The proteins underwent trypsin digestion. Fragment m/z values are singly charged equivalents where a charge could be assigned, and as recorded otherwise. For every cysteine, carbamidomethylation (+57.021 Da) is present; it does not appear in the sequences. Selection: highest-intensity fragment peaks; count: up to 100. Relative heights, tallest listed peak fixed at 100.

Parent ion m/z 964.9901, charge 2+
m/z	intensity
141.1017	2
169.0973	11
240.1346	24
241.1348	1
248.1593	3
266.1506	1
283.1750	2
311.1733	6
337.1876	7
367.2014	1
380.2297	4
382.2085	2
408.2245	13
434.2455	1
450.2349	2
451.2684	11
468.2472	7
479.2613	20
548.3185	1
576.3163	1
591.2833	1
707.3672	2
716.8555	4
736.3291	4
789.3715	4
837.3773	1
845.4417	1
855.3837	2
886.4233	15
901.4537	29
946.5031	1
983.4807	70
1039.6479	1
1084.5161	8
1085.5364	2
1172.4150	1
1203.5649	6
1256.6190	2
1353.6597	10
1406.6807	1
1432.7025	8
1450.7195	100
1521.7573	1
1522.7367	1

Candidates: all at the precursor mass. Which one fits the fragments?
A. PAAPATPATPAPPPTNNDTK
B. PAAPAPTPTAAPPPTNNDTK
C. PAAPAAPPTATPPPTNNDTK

PAAPAAPPTATPPPTNNDTK, candidate C. b and y ions that find a matching peak: 12 for A, 12 for B and 18 for C.

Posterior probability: 0.99
Marked peaks:
y14 1450.7195
y9 983.4807
b3 240.1346
b6 479.2613
y8 886.4233
b5 408.2245
a6 451.2684
b2 169.0973
y13 1353.6597
y14-H2O 1432.7025
y10 1084.5161
b4 337.1876
int. PPTAT 468.2472
int. AAPA 311.1733
y14-H2O 2+ 716.8555
y7 789.3715
a5 380.2297
y2 248.1593
a2 141.1017
y12 1256.6190
a7 548.3185
b11 946.5031
b10 845.4417
b7 576.3163
y15 1521.7573
y5 591.2833
int. APP 266.1506